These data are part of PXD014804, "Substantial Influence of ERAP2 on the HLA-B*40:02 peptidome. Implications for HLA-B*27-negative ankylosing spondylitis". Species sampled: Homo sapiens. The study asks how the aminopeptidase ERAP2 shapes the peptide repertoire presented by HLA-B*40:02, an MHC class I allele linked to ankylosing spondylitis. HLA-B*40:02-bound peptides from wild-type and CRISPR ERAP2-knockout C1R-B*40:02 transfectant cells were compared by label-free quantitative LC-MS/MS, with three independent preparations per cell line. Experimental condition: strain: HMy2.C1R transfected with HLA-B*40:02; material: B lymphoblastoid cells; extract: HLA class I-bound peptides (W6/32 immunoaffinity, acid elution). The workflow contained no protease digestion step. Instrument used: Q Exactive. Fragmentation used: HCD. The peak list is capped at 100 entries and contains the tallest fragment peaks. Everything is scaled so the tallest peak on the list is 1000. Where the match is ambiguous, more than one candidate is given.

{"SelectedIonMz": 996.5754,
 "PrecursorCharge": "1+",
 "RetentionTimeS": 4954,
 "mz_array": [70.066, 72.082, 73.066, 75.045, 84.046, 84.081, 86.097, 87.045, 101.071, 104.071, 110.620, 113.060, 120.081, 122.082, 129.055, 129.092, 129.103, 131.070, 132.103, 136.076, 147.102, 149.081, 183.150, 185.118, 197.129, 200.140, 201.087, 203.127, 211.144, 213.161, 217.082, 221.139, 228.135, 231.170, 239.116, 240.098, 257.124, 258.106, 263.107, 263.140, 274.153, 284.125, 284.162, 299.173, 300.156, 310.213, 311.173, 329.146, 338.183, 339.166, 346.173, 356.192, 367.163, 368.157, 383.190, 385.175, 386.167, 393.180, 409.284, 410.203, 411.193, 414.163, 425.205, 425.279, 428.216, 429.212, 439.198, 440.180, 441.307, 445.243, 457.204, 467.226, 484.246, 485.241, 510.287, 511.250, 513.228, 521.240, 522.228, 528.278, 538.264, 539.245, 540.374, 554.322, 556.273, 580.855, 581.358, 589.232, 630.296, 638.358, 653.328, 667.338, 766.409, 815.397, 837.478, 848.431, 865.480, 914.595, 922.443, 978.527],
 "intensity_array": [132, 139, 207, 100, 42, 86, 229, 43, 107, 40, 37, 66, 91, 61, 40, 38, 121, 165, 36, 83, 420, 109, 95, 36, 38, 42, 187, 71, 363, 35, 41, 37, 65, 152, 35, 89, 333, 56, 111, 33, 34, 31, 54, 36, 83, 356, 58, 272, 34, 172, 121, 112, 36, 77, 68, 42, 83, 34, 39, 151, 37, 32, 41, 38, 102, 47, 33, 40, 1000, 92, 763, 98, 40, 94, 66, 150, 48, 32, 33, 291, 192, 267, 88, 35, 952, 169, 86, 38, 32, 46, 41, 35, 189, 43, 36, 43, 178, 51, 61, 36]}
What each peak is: 132.103 is y1; 231.170 is y2; 441.307 is y4; 540.374 is y5; 201.087 is b2; 329.146 is b3; 457.204 is b4; 556.273 is b5; 653.328 is b6; 766.409 is b7; 865.480 is b8; 213.161 is y2-H2O; 439.198 is b4-H2O; 440.180 is b4-NH3; 538.264 is b5-H2O; 539.245 is b5-NH3; 429.212 is a4; 528.278 is a5; 837.478 is a8; 183.150 is internal PL-CO; 197.129 is internal VP; 200.140 is internal QV-CO; 211.144 is internal PL; 228.135 is internal QV; 240.098 is internal EQ-H2O; 257.124 is internal QQ; 258.106 is internal EQ; 310.213 is internal VPL; 356.192 is internal QQV; 368.157 is internal EQQ-H2O; 386.167 is internal EQQ; 409.284 is internal VPLV; 70.066 is Imm-P; 72.082 is Imm-V; 84.046 is Imm-E-H2O; 86.097 is Imm-L/I; 101.071 is Imm-Q
Best candidate: AEQQVPLVL
Assignment confidence: confident, 99%
Mods: none; Molecular formula: C45H77N11O14; Theoretical neutral mass: 995.5651 Da; Intensity explained: 61%; Cleavages seen: 7 of 8; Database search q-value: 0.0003; Protein match: V-type proton ATPase subunit S1 (ATP6AP1, Q15904); Measured neutral mass: 995.568 Da; Order not fixed by the main ion series: A1-E2